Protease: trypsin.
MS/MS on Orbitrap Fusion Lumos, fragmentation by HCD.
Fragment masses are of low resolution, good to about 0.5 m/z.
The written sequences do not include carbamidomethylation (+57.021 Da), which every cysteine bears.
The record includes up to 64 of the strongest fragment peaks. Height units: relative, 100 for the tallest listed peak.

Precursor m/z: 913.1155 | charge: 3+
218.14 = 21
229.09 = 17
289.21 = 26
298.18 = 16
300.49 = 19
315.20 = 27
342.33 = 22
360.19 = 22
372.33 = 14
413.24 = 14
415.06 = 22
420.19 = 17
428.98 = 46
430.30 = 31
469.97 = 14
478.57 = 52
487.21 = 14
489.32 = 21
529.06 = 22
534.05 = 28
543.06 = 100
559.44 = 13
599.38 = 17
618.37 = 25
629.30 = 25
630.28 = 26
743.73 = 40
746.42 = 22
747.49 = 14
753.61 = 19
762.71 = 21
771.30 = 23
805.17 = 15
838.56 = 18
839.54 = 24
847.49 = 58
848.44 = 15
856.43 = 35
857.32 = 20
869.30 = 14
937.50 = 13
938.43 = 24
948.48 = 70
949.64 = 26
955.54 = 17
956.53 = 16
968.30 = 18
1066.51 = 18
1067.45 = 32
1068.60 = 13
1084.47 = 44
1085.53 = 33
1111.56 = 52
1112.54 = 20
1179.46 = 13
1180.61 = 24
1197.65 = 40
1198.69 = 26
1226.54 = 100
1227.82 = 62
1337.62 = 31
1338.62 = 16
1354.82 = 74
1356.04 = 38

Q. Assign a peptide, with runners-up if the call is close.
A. QSKGNDLLVEIWQDYTTQEEAAAK
Assignment confidence: near certain, 99%

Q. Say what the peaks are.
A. 1226.54: y11, 543.06: b10^2, 1354.82: y12, 948.48: y9, 847.49: y8, 478.57: b9^2, 1111.56: y10, 428.98: b8^2, 1084.47: b10, 1197.65: b11 or y21^2, 856.43: b8, 1085.53: b10+i, 289.21: y3, 949.64: y9+i, 630.28: b6, 618.37: y6, 1180.61: b11-NH3 or b20-H2O^2, 938.43: b9-NH3, 771.30: y13^2, 360.19: y4, 746.42: y7, 218.14: y2, 489.32: y5, 857.32: b8+i, 1112.54: y10+i, 1066.51: b10-H2O, 955.54: b9, 599.38: b11^2, 848.44: y8+i, 372.33: b7^2

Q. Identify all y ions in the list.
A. y2, y3, y4, y5, y6, y7, y8, y9, y10, y11, y12 and y13.

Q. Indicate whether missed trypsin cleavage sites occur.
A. Yes, 1: after K3.

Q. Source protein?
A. Myosin-4 (unc-54, P02566), residues 611 to 634.